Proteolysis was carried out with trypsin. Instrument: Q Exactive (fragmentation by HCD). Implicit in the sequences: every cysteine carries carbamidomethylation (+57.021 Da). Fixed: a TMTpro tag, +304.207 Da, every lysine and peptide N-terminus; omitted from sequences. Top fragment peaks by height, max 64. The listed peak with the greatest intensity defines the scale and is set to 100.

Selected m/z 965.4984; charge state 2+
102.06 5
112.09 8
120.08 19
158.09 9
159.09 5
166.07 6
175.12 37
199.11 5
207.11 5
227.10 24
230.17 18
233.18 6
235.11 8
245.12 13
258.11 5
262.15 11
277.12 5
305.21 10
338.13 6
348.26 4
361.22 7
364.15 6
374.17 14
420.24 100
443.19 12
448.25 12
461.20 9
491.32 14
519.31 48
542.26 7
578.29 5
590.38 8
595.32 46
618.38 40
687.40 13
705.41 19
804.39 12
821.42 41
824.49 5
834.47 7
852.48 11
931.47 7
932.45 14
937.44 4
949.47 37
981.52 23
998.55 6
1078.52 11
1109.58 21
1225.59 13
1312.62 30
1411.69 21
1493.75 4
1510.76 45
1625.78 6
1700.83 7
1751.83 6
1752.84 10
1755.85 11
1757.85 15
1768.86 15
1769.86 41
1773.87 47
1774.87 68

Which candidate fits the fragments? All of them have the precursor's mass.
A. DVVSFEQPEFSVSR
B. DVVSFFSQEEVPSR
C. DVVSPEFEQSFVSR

Selected: A, DVVSFEQPEFSVSR. Count the b and y ions that match: 19 for A, 14 for B and 13 for C.

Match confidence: 99%
Explained peaks:
ion	m/z
Imm-E	102.06
Imm-R-NH3	112.09
Imm-F	120.08
y1-NH3	158.09
y1	175.12
int(PE-CO)	199.11
int(SF-CO)	207.11
int(PE)	227.10
int(SF)	235.11
y2-NH3	245.12
int(EQ)	258.11
y2	262.15
int(FE)	277.12
whole tag	305.21
y3	361.22
int(SFE)	364.15
int(PEF)	374.17
b1	420.24
y4	448.25
int(PEFS)	461.20
a2	491.32
b2	519.31
y5-NH3	578.29
a3	590.38
y5	595.32
b3	618.38
b4-H2O	687.40
b4	705.41
y7-NH3	804.39
y7	821.42
a5	824.49
b5-H2O	834.47
b5	852.48
y8-H2O	931.47
y8-NH3	932.45
y8	949.47
b6	981.52
y9	1078.52
b7	1109.58
y10	1225.59
y11	1312.62
y12	1411.69
y13	1510.76